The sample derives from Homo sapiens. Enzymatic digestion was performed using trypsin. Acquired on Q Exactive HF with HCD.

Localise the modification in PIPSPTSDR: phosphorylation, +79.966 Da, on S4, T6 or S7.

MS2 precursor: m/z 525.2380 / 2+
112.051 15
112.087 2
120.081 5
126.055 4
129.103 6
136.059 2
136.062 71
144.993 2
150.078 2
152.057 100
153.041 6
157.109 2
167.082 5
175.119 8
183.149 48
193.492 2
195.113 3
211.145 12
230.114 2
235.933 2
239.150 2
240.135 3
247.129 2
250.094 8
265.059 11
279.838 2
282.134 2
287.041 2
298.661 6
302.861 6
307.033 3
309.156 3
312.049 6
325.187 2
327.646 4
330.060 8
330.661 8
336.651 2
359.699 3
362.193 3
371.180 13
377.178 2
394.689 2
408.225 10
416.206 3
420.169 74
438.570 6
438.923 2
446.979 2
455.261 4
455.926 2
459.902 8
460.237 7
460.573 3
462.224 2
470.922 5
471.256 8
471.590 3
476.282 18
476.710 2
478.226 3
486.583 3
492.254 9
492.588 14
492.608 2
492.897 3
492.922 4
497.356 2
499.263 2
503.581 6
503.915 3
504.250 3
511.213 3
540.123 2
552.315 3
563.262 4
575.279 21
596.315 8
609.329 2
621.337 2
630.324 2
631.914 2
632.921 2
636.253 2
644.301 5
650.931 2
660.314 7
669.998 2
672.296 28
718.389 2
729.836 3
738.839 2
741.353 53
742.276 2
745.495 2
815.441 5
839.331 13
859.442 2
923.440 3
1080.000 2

Answer: S4 (PIPS[Phospho]PTSDR). The signal assigned to y4 at 478.226 and y5 at 575.279 is compatible with S4 and not with T6. ion(s): y3 at 377.178, y4 at 478.226 and y5 at 575.279 | fits: S4 | does not fit: S7.

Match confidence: confident, 99%
Explained peaks: y1 175.119 | y3 377.178 | y4 478.226 | y5 575.279 | y6 742.276 | y7 839.331 | y7²⁺ 420.169 | y8²⁺ 476.710 | b2 211.145 | y1-H2O 157.109 | y6-H3PO4 644.301 | y7-H3PO4 741.353 | y7-H3PO4²⁺ 371.180 | a2 183.149 | R-NH3 immonium 112.087